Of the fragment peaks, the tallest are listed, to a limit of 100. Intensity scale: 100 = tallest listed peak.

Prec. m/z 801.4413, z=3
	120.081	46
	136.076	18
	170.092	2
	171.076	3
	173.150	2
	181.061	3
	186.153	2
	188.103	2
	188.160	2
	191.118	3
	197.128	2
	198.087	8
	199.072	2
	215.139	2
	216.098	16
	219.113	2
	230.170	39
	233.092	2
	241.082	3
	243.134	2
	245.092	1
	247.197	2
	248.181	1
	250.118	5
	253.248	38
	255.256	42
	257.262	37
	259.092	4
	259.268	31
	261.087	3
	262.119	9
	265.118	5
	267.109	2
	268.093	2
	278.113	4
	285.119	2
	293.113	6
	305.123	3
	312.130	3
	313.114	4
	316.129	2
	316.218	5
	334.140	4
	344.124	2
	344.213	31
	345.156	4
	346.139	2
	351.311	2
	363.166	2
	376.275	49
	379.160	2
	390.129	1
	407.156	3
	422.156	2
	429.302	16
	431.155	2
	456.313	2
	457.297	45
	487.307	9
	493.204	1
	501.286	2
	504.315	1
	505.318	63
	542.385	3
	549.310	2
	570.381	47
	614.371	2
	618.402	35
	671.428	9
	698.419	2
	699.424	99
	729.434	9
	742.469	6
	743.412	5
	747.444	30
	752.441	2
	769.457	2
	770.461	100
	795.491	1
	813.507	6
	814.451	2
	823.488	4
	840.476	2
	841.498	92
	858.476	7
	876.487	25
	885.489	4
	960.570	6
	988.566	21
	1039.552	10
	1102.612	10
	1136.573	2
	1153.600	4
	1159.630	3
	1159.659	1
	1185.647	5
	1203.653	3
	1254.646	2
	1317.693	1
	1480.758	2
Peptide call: [TMT6plex]-NILEASYNTRYETIEK[TMT6plex]
Conf.: 0.50
Alternatives: [TMT6plex]-NILEASYNTRYTEIEK[TMT6plex] (0.45)
Two adjacent residues could be the other way round.
Neutral mass: 2401.302 Da
Ions assigned, taking the likeliest candidate:
136.08,immonium Y
188.10,int. NT-CO
197.13,int. TI-H2O
198.09,int. NT-H2O
215.14,int. TI
216.10,int. NT
230.17,whole tag
243.13,int. LE
250.12,int. YN-CO
265.12,int. YE-CO
278.11,int. YN
293.11,int. YE
316.22,a1
344.21,b1
376.28,y1
379.16,int. YNT
429.30,a2
457.30,b2
487.31,y2-H2O
505.32,y2
542.39,a3
570.38,b3
618.40,y3
671.43,a4
699.42,b4
742.47,a5
770.46,b5

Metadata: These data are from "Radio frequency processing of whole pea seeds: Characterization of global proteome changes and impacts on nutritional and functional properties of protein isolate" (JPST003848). The specimen is from Lathyrus oleraceus subsp. oleraceus. Recorded for this sample: material: seed protein isolate. The proteins underwent trypsin digestion. Data acquired on Q Exactive.